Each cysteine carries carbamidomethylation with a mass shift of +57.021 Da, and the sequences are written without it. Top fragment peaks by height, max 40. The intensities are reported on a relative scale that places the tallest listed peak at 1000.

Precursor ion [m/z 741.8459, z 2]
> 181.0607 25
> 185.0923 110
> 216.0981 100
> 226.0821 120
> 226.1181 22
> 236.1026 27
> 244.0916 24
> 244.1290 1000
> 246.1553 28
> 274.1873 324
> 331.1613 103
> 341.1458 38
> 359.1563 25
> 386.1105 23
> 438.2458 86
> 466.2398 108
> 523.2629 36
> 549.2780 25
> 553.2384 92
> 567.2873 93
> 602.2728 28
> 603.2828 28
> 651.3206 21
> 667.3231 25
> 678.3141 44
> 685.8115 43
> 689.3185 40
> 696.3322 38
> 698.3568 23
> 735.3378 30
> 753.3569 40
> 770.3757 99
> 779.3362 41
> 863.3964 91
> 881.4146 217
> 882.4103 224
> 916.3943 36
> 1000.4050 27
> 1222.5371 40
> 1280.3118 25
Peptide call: SQLHTEGQPSSSPGA
How sure: very strong, 99%
PTMs: none
Precursor error: +1.8 ppm
Annotation:
- 185.0923: internal PS
- 216.0981: b2
- 226.1181: y3-H2O
- 244.1290: y3
- 331.1613: y4
- 359.1563: internal PSSS
- 438.2458: a4
- 466.2398: b4
- 549.2780: b5-H2O
- 567.2873: b5
- 602.2728: y7
- 678.3141: b6-H2O
- 689.3185: y14-H2O²⁺
- 696.3322: b6
- 735.3378: b7-H2O
- 753.3569: b7
- 863.3964: b8-H2O
- 881.4146: b8
- 882.4103: b8+i
- 916.3943: y10
- 1222.5371: b12-NH3

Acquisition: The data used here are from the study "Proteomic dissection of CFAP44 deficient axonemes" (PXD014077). This one is from Leishmania mexicana MHOM/GT/2001/U1103. Conditions of this sample: strain: MHOM/GT/2001/U1103 Cas9 T7; material: flagellar skeletons (axonemes) of promastigotes; genotype: parental (Cas9 T7); extract: detergent- and salt-insoluble flagellar skeleton fraction. Enzyme used for proteolysis: trypsin. Data were collected with HCD fragmentation on Q Exactive.